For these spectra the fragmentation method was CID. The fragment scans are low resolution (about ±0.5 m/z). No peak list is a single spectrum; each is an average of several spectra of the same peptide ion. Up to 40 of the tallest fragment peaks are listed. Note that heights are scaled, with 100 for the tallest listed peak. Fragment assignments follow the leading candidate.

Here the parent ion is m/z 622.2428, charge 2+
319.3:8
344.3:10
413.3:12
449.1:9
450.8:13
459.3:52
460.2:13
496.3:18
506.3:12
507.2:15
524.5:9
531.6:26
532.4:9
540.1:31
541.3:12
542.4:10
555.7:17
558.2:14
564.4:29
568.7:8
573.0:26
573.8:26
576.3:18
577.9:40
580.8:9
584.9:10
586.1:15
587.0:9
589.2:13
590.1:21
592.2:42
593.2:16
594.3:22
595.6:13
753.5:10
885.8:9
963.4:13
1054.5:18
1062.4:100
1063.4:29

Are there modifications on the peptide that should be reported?
Yes, specifically acetylation on the N-terminus and oxidation on M1.

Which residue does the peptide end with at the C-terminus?
Tyrosine, written Y.

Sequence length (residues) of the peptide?
10 residues.

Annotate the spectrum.
1062.4 b9 | 1063.4 b9 M+1 | 1054.5 y9 | 496.3 y4 | 963.4 b8 | 753.5 y6 | 319.3 b2

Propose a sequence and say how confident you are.
(+42.01)-M(+15.99)EGDQETNVY
Conf.: 99%

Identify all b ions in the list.
b2, b8 and b9.

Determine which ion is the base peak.
That's b9 at m/z 1062.4, in other words the first 9 residues (MEGDQETNV), charge 1+.

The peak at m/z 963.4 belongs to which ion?
Ion b8 is the peak at m/z 963.4: the first 8 residues (MEGDQETN), charge 1+.